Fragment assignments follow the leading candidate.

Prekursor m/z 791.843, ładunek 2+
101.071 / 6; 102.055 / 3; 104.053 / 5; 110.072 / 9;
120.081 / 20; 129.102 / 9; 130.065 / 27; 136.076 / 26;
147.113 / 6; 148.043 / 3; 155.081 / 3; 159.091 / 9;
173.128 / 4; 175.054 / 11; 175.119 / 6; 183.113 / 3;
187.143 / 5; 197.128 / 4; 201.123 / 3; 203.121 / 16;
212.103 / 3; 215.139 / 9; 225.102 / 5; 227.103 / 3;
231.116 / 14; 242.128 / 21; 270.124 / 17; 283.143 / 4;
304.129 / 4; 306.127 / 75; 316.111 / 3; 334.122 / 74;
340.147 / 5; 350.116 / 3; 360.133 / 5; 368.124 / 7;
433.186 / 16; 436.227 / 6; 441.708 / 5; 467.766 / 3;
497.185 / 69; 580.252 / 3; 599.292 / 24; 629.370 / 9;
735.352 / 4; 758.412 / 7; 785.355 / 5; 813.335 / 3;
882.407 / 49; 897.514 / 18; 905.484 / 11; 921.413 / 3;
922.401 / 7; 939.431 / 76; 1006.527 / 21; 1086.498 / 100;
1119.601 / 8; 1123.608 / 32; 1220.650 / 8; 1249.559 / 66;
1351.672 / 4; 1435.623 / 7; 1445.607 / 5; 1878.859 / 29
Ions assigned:
- y(3), 436.227
- y(4), 599.292
- y(6), 785.355
- y(7), 882.407
- y(7)++, 441.708
- y(8), 939.431
- y(9), 1086.498
- y(10), 1249.559
- b(2), 334.122
- b(3), 497.185
- y(8)-H2O, 921.413
- y(8)-NH3, 922.401
- b(2)-CH4SO, 270.124
- b(2)-H2O, 316.111
- b(3)-CH4SO, 433.186
- b(4)-CH4SO, 580.252
- a(2), 306.127
- int GP, 155.081
- int GPG, 212.103
- immonium E, 102.055
- immonium M, 104.053
- immonium F, 120.081
- immonium Y, 136.076
- immonium W, 159.091
Match: M[Oxidation]WYFGPGEYRNF
Certainty: high, 90%
Next best: MW[Oxidation]YFGPGEYRNF - very low, 5%
Too few site-determining ions to place the modification firmly.
Modified residues: oxidation on M1 | Molecular formula: C76H95N17O19S | Cleavages seen: 7 of 11 | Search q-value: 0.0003 | Measured neutral mass: 1581.671 Da | Termini: one end was not made by the enzyme

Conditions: Origin (species): Danio rerio. Sample conditions: material: larval heads. Digestion was done with trypsin. The mass spectrometer was Q Exactive. Fragments with a clear isotope pattern were recalculated as singly charged ions.